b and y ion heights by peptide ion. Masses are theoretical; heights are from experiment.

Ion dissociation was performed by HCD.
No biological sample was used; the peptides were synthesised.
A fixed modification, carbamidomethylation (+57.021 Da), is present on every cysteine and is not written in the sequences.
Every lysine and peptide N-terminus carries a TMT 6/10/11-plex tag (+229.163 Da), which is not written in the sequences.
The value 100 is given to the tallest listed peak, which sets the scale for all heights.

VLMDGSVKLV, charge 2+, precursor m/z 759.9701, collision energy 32
231.1703 10 y2
329.2386 100 b1
442.3227 50 b2
573.3632 28 b3
588.4282 29 y3
644.8886 88 b8 2+
688.3901 100 b4
701.4306 83 b9 2+
831.5501 81 y6
931.5120 19 b7
946.5771 28 y7
1077.6176 36 y8
1190.7017 55 y9

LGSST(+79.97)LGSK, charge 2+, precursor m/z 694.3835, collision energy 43
343.2543 97 b1
376.2757 93 y1
400.2757 64 b2
463.3078 40 y2
487.3078 67 b3
520.3292 100 y3
574.3398 27 b4
633.4133 55 y4

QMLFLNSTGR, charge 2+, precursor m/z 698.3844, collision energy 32
175.1190 40 y1
232.1404 10 y2
333.1881 8 y3
358.2288 93 b1
420.2201 14 y4
489.2693 55 b2
534.2631 14 y5
602.3533 67 b3
647.3471 22 y6
749.4218 80 b4
794.4155 48 y7
862.5058 53 b5
907.4996 50 y8
976.5488 36 b6
1038.5400 100 y9
1063.5808 18 b7
1164.6284 9 b8

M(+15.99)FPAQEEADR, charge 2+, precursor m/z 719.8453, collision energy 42
175.1190 100 y1
290.1459 6 y2
361.1830 25 y3
377.2056 18 b1
490.2256 20 y4
524.2740 10 b2
619.2682 4 y5
692.3639 6 b4
747.3268 4 y6
818.3639 7 y7
820.4225 2 b5
915.4166 31 y8
1062.4851 12 y9

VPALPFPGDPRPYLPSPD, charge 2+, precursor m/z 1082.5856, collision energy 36
231.0975 6 y2
329.2386 37 b1
415.1823 3 y4
426.2914 2 b2
497.3285 13 b3
610.4125 18 b4
788.3825 1 y7
854.5338 3 b6
1041.5364 100 y9
1123.6349 13 b9
1310.6376 2 y12
1554.7587 4 y14
1835.9326 2 y17

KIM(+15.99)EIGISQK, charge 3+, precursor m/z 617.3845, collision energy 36
294.2177 18 b1 2+
296.1868 3 y3 2+
350.7597 19 b2 2+
352.7289 1 y4 2+
376.2757 34 y1
424.2774 11 b3 2+
437.7816 1 y6 2+
488.7987 38 b4 2+
504.3343 26 y2
545.3408 20 b5 2+
573.8515 37 b6 2+
587.4281 10 b1
591.3663 100 y3
630.3935 14 b7 2+
673.9095 5 b8 2+
700.5121 7 b2
704.4504 19 y4
737.9388 3 b9 2+
761.4719 79 y5
874.5559 24 y6
976.5901 3 b4
1003.5985 12 y7
1089.6742 3 b5
1146.6957 4 b6
1150.6339 2 y8
1259.7798 2 b7
1263.7180 1 y9

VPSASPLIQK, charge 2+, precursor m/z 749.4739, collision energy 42
329.2386 100 b1
376.2757 44 y1
414.2812 3 y5 2+
426.2914 3 b2
504.3343 51 y2
513.3234 9 b3
584.3605 10 b4
585.3582 2 y9 2+
617.4184 28 y3
671.3926 12 b5
730.5024 5 y4
827.5552 32 y5
881.5294 6 b7
914.5872 8 y6
985.6243 3 y7
994.6135 2 b8
1072.6564 2 y8
1169.7091 14 y9

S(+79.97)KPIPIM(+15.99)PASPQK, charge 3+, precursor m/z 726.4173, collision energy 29
301.1972 28 y3 2+
344.7132 11 y4 2+
376.2757 26 y1
377.7169 14 b2 2+
397.1686 10 b1
426.2433 2 b3 2+
428.7581 32 y6 2+
482.7853 75 b4 2+
502.2758 12 y7 2+
504.3343 10 y2
531.3116 7 b5 2+
587.8537 55 b6 2+
601.3871 100 y3
607.3442 17 y9 2+
661.3714 68 b7 2+
688.4191 55 y4
709.8978 1 b8 2+
712.4127 1 y11 2+
745.4163 8 b9 2+
754.4265 2 b2
759.4562 12 y5
788.9324 2 b10 2+
856.5090 91 y6
891.0416 3 y12 2+
964.5633 9 b4
1003.5444 9 y7
1116.6284 1 y8
1174.7001 3 b6
1213.6812 6 y9
1321.7355 2 b7
1423.8180 1 y11